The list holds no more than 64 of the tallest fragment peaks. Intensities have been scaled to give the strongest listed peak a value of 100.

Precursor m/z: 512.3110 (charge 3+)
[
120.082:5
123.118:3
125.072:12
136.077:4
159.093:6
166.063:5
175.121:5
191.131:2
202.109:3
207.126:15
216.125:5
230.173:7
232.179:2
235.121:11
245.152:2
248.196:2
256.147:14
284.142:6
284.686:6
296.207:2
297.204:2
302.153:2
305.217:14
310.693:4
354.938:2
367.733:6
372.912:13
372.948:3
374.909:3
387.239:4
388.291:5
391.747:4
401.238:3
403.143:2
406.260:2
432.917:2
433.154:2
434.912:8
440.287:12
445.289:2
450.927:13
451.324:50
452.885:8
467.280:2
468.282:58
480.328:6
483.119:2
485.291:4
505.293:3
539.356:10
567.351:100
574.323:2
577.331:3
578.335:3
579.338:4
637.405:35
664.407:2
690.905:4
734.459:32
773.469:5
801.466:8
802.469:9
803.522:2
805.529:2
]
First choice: [+304.2071]-YVPHPWK[+304.2071] [0.98]
Elemental formula: C63[13C]14H113N13[15N]4O15; Mass error: +10.3 ppm; Backbone bonds with an ion: 6 of 6; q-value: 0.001; Protein: Cytoplasmic dynein 2 heavy chain 1 (Dync2h1, Q45VK7); Protein positions: 309-315; Measured neutral mass: 1533.911 Da
Peak identities:
567.351 b2
468.282 b1
451.324 y1
637.405 y2
734.459 y3
207.126 int. PH-CO
256.147 int. PW-CO
305.217 tag ion
440.287 a1
235.121 int. PH
539.356 a2
801.466 b4
159.093 immonium W
284.142 int. PW
367.733 y3++
773.469 a4
136.077 immonium Y
310.693 y2-NH3++
401.238 b4++
664.407 b3

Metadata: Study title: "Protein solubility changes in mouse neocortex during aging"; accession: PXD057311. Material from Mus musculus was analysed. The study examines how protein solubility changes in mouse neocortex during aging, profiling the insoluble proteome (insolubilome) as a readout of proteostasis. Neocortex tissue fractions from mice of different ages were labelled with 18-plex TMT, pooled and fractionated, so every run contains all conditions. Sample details: run type: fraction series; material: neocortex; fraction: basic pH fraction 30. The protein sample was treated with trypsin for digestion. Acquisition: HCD on Orbitrap Exploris 480.